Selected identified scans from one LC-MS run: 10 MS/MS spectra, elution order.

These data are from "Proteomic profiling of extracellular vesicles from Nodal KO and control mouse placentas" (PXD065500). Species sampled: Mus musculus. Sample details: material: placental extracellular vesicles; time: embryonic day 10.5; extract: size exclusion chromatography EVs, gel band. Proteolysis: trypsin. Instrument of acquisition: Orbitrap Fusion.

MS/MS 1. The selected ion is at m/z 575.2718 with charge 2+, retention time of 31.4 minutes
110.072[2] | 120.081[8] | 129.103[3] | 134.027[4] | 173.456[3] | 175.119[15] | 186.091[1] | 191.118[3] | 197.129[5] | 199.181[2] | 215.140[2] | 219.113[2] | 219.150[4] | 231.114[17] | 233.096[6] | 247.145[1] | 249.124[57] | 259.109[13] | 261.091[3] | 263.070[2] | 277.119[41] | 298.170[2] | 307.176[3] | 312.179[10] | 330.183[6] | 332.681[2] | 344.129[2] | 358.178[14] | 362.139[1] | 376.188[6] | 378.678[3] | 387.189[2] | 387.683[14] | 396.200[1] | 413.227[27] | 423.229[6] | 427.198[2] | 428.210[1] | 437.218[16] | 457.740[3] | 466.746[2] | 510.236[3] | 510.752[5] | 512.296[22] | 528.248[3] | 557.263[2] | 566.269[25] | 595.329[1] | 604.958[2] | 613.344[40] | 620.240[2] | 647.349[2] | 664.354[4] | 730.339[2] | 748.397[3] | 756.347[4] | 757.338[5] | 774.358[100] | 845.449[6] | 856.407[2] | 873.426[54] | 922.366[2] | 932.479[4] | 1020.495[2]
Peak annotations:
imm H	110.072
imm F	120.081
y1	175.119
int(FV-28)	219.150
int(VC[+58.0055]-28)	233.096
int(FV)	247.145
a2	249.124
b2-18	259.109
int(VC[+58.0055])	261.091
int(C[+58.0055]T)	263.070
b2	277.119
y5-18^2	298.170
y5^2	307.176
y2	312.179
int(VC[+58.0055]T-18)	344.129
b3-18	358.178
int(VC[+58.0055]T)	362.139
b3	376.188
y6-18^2	378.678
y6^2	387.683
y3-17	396.200
y3	413.227
y7-18^2	428.210
y7^2	437.218
y8^2	510.752
y4	512.296
prec-18^2	566.269
y5-18	595.329
y5	613.344
b5-18	620.240
y6-18	756.347
y6-17	757.338
y6	774.358
y7-17	856.407
y7	873.426
y8	1020.495
Best hit: EFVC[+58.0055]TVTHR
How sure: strong, 90%
Precursor neutral mass: 1148.529 Da
Probably mixed in: AFSPTTVNTGR/2 at m/z 575.80, with b2 219.113, y6 647.349, y7 748.397, y8 845.449, y9 932.479

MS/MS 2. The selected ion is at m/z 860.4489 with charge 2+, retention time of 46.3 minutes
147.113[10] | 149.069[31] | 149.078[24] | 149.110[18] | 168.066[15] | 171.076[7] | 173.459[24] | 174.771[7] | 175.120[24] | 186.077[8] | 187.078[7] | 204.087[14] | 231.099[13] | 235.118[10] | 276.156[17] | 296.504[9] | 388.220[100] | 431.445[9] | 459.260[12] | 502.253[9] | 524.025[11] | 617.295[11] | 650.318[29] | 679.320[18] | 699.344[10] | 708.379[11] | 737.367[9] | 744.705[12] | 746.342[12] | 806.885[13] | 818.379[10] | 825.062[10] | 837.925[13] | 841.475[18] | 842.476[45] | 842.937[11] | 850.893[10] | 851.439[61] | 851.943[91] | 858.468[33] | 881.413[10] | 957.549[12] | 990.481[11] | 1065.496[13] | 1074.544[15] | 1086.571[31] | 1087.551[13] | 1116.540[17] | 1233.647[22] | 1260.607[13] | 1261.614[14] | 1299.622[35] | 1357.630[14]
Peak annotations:
y1	147.113
int(TE)	231.099
y4	388.220
y5	459.260
b5-17	617.295
y14-17^2	737.367
b6-17	746.342
prec-18^2	851.439
prec-17^2	851.943
y9	858.468
y10	957.549
y11	1086.571
y12	1233.647
b11	1261.614
Best hit: QTEKFEVSVNVAPGSK
How sure: strong, 90%
Bonds covered: 7 of 15
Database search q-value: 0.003
Precursor neutral mass: 1718.883 Da
Residues the ladder does not order: Q1-K4, S8-V11, P13-S15

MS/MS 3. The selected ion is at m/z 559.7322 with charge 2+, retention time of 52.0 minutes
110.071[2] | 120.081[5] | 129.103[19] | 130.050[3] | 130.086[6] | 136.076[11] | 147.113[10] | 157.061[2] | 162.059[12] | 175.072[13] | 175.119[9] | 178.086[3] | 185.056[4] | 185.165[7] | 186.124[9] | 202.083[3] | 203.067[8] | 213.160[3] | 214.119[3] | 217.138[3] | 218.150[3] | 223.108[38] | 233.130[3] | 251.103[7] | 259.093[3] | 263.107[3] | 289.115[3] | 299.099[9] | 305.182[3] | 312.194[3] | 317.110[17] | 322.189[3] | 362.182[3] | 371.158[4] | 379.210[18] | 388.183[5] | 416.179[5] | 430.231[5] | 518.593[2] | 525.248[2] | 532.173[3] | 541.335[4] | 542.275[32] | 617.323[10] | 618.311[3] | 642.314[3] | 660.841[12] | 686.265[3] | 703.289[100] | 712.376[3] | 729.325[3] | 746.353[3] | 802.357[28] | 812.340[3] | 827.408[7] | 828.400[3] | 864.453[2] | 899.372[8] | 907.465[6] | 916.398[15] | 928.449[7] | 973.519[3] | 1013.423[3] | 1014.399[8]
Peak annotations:
imm F	120.081
imm Y	136.076
a2	175.072
y1	175.119
b2-18	185.056
int(NV-28)	186.124
int(SN)	202.083
b2	203.067
int(NV)	214.119
a3	289.115
b3-18	299.099
b3	317.110
y2	322.189
y3-17	362.182
y3	379.210
a4	388.183
b4	416.179
y4-17	525.248
y4	542.275
y5-17	686.265
y5	703.289
y6	802.357
y7-17	899.372
y7	916.398
Best hit: DSNVC[+58.0055]YGFR
How sure: strong, 90%
Precursor neutral mass: 1117.450 Da

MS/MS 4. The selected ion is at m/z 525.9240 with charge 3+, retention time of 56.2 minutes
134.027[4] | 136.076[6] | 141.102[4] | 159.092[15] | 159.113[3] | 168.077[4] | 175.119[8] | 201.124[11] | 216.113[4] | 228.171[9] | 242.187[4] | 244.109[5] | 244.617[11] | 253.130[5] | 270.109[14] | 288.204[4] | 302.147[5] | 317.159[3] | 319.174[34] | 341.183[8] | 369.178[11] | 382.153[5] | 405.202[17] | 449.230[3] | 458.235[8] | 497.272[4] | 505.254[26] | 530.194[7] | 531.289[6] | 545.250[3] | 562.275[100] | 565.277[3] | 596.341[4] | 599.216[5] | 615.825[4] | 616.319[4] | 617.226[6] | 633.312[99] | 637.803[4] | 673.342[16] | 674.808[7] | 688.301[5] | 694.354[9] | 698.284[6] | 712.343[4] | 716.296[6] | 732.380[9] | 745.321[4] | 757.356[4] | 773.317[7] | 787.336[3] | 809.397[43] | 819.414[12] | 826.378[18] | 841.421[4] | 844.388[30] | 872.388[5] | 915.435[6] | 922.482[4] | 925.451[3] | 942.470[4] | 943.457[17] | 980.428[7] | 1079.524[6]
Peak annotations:
imm W	159.092
y1	175.119
int(GW-28)	216.113
b2	228.171
int(GW)	244.109
y4-17^2	244.617
y4^2	253.130
int(PGD)	270.109
y3-17	302.147
y6^2	317.159
y3	319.174
int(PGDV)	369.178
b5	497.272
y4	505.254
int(PGDVC[+58.0055])	530.194
y5-17	545.250
y5	562.275
b6	596.341
int(PGDVC[+58.0055]S)	617.226
y6	633.312
y13^2	674.808
y7	732.380
b7	757.356
y8	819.414
b8-18	826.378
b8	844.388
b9-18	925.451
b9	943.457
y9	980.428
Best hit: VKPGDVC[+58.0055]SVAGWGSR
How sure: strong, 90%
Precursor neutral mass: 1574.750 Da

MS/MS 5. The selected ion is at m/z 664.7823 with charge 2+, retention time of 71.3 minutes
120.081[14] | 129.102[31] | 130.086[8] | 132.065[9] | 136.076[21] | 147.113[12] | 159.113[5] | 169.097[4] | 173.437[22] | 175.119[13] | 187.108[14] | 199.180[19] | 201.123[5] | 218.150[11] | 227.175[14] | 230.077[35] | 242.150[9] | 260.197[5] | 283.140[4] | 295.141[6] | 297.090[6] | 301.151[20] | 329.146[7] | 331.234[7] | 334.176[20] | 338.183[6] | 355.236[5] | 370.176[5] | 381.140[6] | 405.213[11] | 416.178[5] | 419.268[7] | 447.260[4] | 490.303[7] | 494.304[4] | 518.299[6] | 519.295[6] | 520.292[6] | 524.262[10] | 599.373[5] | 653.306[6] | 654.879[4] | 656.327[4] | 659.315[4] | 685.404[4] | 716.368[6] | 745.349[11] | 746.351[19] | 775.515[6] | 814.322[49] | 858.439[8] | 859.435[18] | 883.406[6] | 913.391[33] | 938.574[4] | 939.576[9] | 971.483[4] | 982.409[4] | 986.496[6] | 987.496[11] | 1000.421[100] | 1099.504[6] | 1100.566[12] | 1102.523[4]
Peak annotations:
imm Y	136.076
y1	175.119
b3	230.077
a4	301.151
b4	329.146
y2	338.183
b5	416.178
y3	524.262
y4	653.306
y5	814.322
y6	913.391
y7-18	982.409
y7	1000.421
Best hit: GGDVSVC[+58.0055]EWYR
How sure: strong, 90%
Precursor neutral mass: 1327.550 Da

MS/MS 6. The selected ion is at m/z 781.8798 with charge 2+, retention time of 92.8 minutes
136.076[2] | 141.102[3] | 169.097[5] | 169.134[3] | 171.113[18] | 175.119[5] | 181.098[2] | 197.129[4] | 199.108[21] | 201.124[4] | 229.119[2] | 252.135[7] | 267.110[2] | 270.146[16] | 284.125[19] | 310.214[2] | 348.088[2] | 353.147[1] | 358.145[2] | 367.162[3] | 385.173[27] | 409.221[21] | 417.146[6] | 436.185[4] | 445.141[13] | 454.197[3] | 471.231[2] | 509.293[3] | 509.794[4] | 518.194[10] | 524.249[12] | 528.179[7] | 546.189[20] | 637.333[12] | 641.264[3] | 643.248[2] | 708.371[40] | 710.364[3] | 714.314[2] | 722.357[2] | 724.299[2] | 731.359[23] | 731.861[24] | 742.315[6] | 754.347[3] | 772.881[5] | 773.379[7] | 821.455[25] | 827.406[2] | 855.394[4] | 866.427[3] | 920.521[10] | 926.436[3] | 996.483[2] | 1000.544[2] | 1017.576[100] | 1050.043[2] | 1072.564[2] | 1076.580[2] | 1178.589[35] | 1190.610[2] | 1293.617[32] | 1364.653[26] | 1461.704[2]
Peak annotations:
int(PA-28)	141.102
int(PA)	169.097
int(PV-28)	169.134
a2	171.113
y1	175.119
b2-18	181.098
int(PV)	197.129
b2	199.108
int(ID-28)	201.124
int(ID)	229.119
b3-18	252.135
b3	270.146
int(PAD)	284.125
int(PVI)	310.214
int(ADC[+58.0055])	348.088
int(C[+58.0055]PV)	358.145
b4-18	367.162
b4	385.173
y3	409.221
int(PADC[+58.0055])	445.141
int(C[+58.0055]PVI)	471.231
y9^2	509.293
y9^2+i	509.794
a5	518.194
y4	524.249
b5-18	528.179
b5	546.189
y5	637.333
int(PADC[+58.0055]PV)	641.264
b6	643.248
y6	708.371
a7	714.314
y13-18^2	722.357
b7-18	724.299
y13^2	731.359
y13^2+i	731.861
b7	742.315
prec-18^2	772.881
prec-18^2+i	773.379
y7	821.455
a8	827.406
b8	855.394
y8	920.521
b9	926.436
y9-17	1000.544
y9	1017.576
y10	1178.589
y11	1293.617
y12	1364.653
y13	1461.704
Best hit: TPADC[+58.0055]PVIAIDSFR
How sure: strong, 90%
Precursor neutral mass: 1561.745 Da

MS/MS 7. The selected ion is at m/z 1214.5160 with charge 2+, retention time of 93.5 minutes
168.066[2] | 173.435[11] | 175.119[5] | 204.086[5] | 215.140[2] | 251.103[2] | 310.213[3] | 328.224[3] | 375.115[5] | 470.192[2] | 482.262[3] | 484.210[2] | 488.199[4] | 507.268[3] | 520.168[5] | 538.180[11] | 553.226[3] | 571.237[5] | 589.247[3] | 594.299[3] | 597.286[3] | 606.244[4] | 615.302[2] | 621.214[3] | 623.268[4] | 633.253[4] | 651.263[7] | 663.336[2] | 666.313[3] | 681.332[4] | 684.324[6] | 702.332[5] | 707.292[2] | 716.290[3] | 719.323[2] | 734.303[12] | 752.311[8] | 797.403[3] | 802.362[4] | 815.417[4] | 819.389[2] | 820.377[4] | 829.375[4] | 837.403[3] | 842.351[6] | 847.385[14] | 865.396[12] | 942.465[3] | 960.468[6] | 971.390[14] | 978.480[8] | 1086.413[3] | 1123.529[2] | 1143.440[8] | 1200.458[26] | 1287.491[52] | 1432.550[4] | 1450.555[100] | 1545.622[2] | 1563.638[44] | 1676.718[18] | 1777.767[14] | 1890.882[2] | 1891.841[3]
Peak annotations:
y1	175.119
int(LT)	215.140
b2	251.103
int(LTL-18)	310.213
int(LTL)	328.224
int(SDGD)	375.115
y4	507.268
b5-18	520.168
b5	538.180
y5	594.299
a6	623.268
b6-18	633.253
b6	651.263
y6	681.332
b7-18	734.303
b7	752.311
a8	837.403
y7	842.351
b8-18	847.385
b8	865.396
b9-18	960.468
y8	971.390
b9	978.480
y9	1086.413
b10-18	1123.529
y10	1143.440
y11	1200.458
y12	1287.491
y13-18	1432.550
y13	1450.555
y14-18	1545.622
y14	1563.638
y15	1676.718
y16	1777.767
Best hit: YSDGDLTLIYSGGDEC[+58.0055]SSGFQR
How sure: strong, 90%
Precursor neutral mass: 2427.017 Da

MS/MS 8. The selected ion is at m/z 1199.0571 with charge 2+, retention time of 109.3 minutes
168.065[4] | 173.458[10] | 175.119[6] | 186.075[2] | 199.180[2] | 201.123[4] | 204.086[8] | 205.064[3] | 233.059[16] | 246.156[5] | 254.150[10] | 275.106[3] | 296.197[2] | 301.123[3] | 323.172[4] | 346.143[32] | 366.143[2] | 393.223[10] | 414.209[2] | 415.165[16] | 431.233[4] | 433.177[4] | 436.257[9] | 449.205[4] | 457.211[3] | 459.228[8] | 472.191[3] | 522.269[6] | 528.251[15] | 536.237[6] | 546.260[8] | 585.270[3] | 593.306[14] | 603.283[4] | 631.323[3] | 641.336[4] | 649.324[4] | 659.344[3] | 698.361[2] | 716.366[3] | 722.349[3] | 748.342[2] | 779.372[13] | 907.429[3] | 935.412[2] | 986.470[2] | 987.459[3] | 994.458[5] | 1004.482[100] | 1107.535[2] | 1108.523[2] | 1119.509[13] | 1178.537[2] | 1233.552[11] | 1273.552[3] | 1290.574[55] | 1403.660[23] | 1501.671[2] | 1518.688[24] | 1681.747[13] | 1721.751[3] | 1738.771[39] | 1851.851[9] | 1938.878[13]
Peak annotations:
y1	175.119
int(IS)	201.123
a2	205.064
b2	233.059
y2	246.156
int(C[+58.0055]L)	275.106
b3	346.143
y3	393.223
a4	431.233
int(LGYD)	449.205
b4	459.228
y4	522.269
b5-18	528.251
b5	546.260
y5	593.306
b6-18	641.336
b6	659.344
b7-18	698.361
b7	716.366
y6	722.349
y7	779.372
y8	907.429
y9-18	986.470
y9-17	987.459
b9	994.458
y9	1004.482
b10	1107.535
b10+i	1108.523
y10	1119.509
y11	1233.552
y12-17	1273.552
y12	1290.574
y13	1403.660
y14-17	1501.671
y14	1518.688
y15	1681.747
y16-17	1721.751
y16	1738.771
y17	1851.851
y18	1938.878
Best hit: AC[+58.0055]LISLGYDIGNDPQGEAEFAR
How sure: strong, 90%
Precursor neutral mass: 2396.100 Da

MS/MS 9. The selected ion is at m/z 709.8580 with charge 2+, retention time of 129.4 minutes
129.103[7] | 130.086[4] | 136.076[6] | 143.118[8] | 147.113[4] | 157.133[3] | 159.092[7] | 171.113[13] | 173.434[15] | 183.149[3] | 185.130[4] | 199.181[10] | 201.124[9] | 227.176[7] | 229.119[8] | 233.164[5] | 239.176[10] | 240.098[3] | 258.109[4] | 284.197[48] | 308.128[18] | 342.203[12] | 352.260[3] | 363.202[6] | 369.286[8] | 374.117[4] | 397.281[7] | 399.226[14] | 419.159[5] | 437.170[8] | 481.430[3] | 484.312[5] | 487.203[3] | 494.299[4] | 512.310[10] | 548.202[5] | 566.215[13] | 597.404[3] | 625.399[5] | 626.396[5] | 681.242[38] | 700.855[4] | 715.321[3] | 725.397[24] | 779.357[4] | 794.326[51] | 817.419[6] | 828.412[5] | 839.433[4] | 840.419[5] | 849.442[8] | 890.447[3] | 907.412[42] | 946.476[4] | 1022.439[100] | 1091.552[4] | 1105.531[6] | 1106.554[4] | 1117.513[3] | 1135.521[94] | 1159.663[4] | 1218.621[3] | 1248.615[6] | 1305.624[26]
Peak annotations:
y1-18	129.103
y1-17	130.086
a2	143.118
y1	147.113
b2	171.113
int(IL-28)	199.181
int(LD-28)	201.124
int(IL)	227.176
int(LD)	229.119
b3	284.197
y2	308.128
int(ILD)	342.203
a4	369.286
int(DEE)	374.117
b4	397.281
int(GILD)	399.226
y3-18	419.159
y3	437.170
a5	484.312
int(LDEE)	487.203
b5-18	494.299
b5	512.310
y4-18	548.202
y4	566.215
a6	597.404
b6	625.399
y5	681.242
prec-18^2	700.855
y6	794.326
y7	907.412
y8	1022.439
y9-18	1117.513
y9	1135.521
y10	1248.615
y11	1305.624
Best hit: LGILDLLDEEC[+58.0055]K
How sure: strong, 90%
Precursor neutral mass: 1417.701 Da

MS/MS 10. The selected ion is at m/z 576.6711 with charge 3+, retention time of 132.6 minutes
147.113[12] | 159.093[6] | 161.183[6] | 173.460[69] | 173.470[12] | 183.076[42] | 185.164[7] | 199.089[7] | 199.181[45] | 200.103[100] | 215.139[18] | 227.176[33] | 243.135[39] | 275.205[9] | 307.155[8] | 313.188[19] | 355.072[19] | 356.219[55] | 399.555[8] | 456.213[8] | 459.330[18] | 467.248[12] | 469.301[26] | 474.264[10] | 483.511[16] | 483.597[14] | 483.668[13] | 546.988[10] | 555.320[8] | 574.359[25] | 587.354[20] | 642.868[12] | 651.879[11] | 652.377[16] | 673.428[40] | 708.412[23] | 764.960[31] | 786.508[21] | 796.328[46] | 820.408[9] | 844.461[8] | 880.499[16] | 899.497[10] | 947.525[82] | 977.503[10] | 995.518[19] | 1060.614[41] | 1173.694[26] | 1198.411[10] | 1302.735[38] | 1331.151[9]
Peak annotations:
y1	147.113
b2-17	183.076
int(II-28)	199.181
b2	200.103
int(IE-28)	215.139
int(II)	227.176
int(IE)	243.135
y2	275.205
b3	313.188
int(IIE)	356.219
y4	459.330
int(IIEL)	469.301
y8^2	474.264
b5	555.320
y5	574.359
y10^2	587.354
y11-18^2	642.868
y11^2	651.879
y11^2+i	652.377
y6	673.428
y12^2	708.412
y13^2	764.960
y7	786.508
y8	947.525
y9	1060.614
y10	1173.694
y11	1302.735
Best hit: AQIIELLC[+58.0055]IVDALKK
How sure: strong, 90%
Precursor neutral mass: 1726.991 Da